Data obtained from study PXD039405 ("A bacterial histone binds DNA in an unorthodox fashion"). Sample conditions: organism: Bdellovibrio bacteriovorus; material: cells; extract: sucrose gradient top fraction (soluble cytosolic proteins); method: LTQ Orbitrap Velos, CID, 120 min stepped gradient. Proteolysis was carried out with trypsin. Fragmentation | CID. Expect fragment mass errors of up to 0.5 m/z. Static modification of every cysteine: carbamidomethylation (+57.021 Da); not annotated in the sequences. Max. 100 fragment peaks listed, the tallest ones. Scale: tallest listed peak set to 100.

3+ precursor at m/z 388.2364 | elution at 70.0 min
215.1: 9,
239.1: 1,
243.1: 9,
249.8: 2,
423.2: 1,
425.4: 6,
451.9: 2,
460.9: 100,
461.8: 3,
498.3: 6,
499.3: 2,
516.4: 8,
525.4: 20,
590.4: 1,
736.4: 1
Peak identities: 498.3 y4, 249.8 y4 2+, 736.4 y6, 425.4 y7 2+, 460.9 y8 2+, 525.4 y9 2+, 243.1 b2, 516.4 y9-H2O 2+, 215.1 a2, 499.3 y4 iso1
Putative peptide: LEAITHPLIR (very high, 99%)
Modified residues: none
Chemical formula: C53H91N15O14
Theoretical neutral mass: 1161.6870 Da
Intensity explained: 95%
Protein's organism: Bdellovibrio bacteriovorus
Observed mass: 1161.687 Da